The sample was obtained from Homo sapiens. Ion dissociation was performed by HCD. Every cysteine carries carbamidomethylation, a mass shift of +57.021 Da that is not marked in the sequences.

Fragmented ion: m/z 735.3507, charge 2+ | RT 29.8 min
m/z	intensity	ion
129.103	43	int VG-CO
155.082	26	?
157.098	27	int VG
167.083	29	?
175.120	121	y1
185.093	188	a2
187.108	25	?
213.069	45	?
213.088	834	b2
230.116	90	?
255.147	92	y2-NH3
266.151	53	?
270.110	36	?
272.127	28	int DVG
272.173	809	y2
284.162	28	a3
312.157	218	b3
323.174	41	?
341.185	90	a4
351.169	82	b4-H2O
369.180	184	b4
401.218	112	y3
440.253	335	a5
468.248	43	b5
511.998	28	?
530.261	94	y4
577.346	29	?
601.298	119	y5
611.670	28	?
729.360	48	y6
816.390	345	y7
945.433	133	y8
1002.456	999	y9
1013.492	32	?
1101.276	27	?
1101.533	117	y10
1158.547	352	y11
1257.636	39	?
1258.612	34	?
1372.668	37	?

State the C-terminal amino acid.
Arginine [R].

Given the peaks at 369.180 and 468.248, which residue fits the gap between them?
The difference is 99.068, which corresponds to valine (V), residue mass 99.068.

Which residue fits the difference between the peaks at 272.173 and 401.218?
The spacing comes out at 129.045. That corresponds to glutamate (E), residue mass 129.043.

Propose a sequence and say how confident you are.
PDVGVGESQAEEPR
Certainty: almost certain

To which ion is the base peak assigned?
m/z 1002.456 is y9: the last 9 residues (GESQAEEPR), charge 1+.